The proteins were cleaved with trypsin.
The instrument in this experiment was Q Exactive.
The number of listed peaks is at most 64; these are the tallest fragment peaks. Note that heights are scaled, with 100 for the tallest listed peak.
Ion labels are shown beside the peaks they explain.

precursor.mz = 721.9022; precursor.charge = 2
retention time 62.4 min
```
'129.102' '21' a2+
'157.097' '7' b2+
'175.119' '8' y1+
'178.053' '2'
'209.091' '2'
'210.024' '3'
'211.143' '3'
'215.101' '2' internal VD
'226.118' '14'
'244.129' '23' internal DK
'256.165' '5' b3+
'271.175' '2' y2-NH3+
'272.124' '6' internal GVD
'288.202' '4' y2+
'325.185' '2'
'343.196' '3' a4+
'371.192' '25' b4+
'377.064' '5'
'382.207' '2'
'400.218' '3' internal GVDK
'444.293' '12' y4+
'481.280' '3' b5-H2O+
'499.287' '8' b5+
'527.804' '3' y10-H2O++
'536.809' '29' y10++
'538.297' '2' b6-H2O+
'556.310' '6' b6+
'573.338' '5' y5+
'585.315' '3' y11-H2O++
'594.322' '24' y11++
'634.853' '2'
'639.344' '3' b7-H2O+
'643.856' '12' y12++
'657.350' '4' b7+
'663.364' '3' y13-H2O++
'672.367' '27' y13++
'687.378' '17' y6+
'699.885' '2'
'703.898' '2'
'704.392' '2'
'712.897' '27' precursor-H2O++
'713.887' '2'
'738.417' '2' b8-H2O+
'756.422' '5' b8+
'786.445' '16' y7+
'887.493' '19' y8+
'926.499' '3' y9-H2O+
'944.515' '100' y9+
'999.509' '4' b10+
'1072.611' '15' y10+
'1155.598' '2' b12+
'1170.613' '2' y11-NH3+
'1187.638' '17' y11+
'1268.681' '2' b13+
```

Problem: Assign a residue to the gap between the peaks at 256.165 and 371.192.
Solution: The gap amounts to 115.027; the matching residue is aspartate (D) at residue mass 115.027.

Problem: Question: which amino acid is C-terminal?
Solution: R (arginine).

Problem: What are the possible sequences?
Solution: VGVDKGTVNEGVLR
Conf.: 99%